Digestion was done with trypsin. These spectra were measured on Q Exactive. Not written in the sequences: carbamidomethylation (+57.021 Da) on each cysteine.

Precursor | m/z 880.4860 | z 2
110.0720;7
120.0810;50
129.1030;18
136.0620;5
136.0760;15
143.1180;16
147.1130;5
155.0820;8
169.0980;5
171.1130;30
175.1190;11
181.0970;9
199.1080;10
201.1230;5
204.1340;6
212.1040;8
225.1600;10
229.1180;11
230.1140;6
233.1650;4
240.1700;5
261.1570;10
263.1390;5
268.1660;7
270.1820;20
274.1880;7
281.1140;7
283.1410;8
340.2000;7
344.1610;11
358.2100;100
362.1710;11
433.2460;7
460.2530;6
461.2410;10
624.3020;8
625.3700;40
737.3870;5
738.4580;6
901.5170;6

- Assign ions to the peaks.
  147.1130 is y1; 204.1340 is y2; 261.1570 is y3; 358.2100 is y4; 625.3700 is y7; 738.4580 is y8; 901.5170 is y9; 171.1130 is b2; 270.1820 is b3; 129.1030 is y1-H2O; 340.2000 is y4-H2O; 737.3870 is y14-NH3++; 143.1180 is a2; 155.0820 is int. PG; 181.0970 is int. PT-H2O; 199.1080 is int. PT; 201.1230 is int. VE-CO; 212.1040 is int. PGG; 229.1180 is int. VE; 263.1390 is int. YV; 268.1660 is int. LPG; 344.1610 is int. PTY-H2O; 362.1710 is int. PTY; 461.2410 is int. PTYV; 624.3020 is int. PTYVY; 136.0760 is immonium Y

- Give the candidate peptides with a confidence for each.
  GLVEPTYVYLPGIPGGK
Conf.: secure

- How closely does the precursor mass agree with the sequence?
  Since the calculated m/z is 880.4851, the error works out to +1.0 ppm.

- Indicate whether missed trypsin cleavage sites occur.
  Zero.

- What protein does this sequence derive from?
  Malate dehydrogenase (tca-16, U9WGI5), residues 250 to 266.